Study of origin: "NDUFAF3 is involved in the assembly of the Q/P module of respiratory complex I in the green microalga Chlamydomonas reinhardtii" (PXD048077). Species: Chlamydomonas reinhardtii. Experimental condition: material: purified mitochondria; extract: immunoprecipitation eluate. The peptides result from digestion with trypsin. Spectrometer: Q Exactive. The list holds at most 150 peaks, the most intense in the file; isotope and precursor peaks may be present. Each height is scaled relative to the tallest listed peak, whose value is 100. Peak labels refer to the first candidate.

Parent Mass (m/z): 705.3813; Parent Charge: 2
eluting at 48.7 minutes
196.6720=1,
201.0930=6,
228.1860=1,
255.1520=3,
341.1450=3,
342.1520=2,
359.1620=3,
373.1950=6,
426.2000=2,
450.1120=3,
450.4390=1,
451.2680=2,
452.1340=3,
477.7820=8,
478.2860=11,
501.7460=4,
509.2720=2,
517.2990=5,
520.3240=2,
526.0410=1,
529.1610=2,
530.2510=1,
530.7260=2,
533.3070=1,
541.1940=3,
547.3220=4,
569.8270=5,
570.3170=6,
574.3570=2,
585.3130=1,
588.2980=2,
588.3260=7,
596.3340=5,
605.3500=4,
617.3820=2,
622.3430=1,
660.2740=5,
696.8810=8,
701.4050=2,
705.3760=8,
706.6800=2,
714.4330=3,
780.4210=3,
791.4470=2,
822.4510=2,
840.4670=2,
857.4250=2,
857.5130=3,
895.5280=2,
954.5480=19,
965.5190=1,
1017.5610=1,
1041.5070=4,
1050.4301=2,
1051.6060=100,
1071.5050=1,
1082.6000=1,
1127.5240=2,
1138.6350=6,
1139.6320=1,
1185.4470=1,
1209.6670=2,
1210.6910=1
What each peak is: y9 1051.6060 | y8 954.5480 | precursor-NH3²⁺ 696.8810 | y8²⁺ 477.7820 | y4 588.3260 | y10 1138.6350 | y4-H2O 570.3170 | y10²⁺ 569.8270 | y11-H2O²⁺ 596.3340 | y11²⁺ 605.3500 | b4 359.1620 | y7 857.5130 | b4-H2O 341.1450 | y3 451.2680 | y5 701.4050 | internal PGVLHL 617.3820 | b9 822.4510 | y11 1209.6670 | y7-NH3 840.4670 | b4-H2O iso1 342.1520 | y10 iso1 1139.6320
Top candidate: (+42.01)-SAASPPGVLHLYR
Probability correct: 99%
Modified residues: acetylation on the N-terminus
Molecular formula: C64H100N18O18
Calculated mass: 1408.7463 Da
Backbone bonds with an ion: 8 of 12
Species: Chlamydomonas reinhardtii
Observed mass: 1408.748 Da